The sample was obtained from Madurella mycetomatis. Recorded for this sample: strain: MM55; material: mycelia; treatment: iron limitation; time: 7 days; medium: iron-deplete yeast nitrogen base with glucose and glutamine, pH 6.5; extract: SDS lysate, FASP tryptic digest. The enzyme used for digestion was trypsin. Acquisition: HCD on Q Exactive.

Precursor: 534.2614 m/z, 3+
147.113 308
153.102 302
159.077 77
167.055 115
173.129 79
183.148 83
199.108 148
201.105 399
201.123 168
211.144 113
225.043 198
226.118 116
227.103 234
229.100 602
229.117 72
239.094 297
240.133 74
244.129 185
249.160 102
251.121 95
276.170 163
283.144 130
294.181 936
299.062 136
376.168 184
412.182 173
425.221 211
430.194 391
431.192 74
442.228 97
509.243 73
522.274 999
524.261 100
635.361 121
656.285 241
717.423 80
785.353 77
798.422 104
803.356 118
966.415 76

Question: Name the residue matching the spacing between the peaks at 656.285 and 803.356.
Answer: Gap: 147.071 | Match: phenylalanine (F) | Residue mass: 147.068

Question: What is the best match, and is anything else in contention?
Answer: GEKDPEFYIPMFK
Reliability: 99%

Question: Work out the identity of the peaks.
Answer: 147.113 is y1; 294.181 is y2; 425.221 is y3; 522.274 is y4; 635.361 is y5; 798.422 is y6; 430.194 is b4; 656.285 is b6; 803.356 is b7; 966.415 is b8; 276.170 is y2-H2O; 412.182 is b4-H2O; 785.353 is b7-H2O; 159.077 is a2; 183.148 is int(IP-CO); 199.108 is int(PE-CO); 201.105 is int(PM-CO); 211.144 is int(IP); 227.103 is int(PE); 229.100 is int(PM); 244.129 is int(KD); 376.168 is int(PMF)

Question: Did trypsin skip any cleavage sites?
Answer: 1, namely after K3.

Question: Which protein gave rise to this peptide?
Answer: Methionine synthase reductase (MMYC01_206904, A0A175W1Q8), residues 446 to 458.

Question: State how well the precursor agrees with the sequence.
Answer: By calculation the m/z is 534.2620, which means an error of -1.2 ppm.